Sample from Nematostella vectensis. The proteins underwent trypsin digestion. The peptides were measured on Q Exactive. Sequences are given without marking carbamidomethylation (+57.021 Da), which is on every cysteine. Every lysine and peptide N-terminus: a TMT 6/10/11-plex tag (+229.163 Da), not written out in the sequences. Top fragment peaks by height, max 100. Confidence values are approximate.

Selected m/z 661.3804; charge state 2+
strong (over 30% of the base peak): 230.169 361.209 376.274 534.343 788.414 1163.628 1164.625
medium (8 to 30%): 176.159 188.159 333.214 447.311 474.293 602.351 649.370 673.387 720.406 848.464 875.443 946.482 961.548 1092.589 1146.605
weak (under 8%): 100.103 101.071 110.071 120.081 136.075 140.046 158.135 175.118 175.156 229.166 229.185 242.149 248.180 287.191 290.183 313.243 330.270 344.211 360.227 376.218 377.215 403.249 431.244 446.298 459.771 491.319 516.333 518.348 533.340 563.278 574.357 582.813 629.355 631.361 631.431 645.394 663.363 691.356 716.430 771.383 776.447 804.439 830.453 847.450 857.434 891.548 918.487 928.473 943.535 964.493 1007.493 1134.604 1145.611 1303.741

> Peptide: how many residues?
Residues: 8.

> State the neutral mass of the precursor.
That works out to 1320.746 Da: (m/z − 1.00728) × 2.

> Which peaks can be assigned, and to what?
376.274  y1
447.311  y2
534.343  y3
649.370  y4
720.406  y5
848.464  y6
961.548  y7
361.209  b1
474.293  b2
602.351  b3
673.387  b4
788.414  b5
875.443  b6
946.482  b7
516.333  y3-H2O
631.361  y4-H2O
830.453  y6-H2O
943.535  y7-H2O
771.383  b5-NH3
857.434  b6-H2O
928.473  b7-H2O
333.214  a1
446.298  a2
574.357  a3
645.394  a4
847.450  a6
918.487  a7
242.149  internal-LQ
101.071  imm Q
230.169  intact tag

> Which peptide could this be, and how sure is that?
MLQADSAK
Probability: 99%
Close rivals: none in contention